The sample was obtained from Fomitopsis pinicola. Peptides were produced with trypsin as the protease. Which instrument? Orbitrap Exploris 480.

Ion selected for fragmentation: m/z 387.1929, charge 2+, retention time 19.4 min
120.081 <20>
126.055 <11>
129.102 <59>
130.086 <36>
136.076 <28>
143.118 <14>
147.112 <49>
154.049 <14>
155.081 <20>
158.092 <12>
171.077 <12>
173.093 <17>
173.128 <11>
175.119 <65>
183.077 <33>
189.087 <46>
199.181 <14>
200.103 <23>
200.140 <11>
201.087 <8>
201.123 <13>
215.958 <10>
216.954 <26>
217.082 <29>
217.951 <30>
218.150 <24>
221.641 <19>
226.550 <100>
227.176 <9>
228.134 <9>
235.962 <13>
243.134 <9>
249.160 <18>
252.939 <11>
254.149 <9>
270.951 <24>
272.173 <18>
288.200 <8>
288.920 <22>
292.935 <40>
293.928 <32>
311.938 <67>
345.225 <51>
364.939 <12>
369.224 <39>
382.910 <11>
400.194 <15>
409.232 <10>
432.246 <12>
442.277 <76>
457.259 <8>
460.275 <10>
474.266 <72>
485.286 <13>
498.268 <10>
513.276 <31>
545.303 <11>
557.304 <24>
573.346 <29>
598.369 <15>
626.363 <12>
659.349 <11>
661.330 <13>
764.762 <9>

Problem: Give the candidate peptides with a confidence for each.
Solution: SEDPLGR (0.90)

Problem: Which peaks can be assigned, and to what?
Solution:
y(1)-NH3	158.09
y(1)	175.12
a(2)	189.09
b(2)	217.08
y(4)(2+)	221.64
y(3)	345.23
y(4)	442.28
y(5)	557.30

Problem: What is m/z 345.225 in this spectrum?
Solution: Ion y(3) is the peak at m/z 345.225: the last 3 residues (LGR), charge 1+.

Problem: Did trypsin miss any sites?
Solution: Zero missed sites.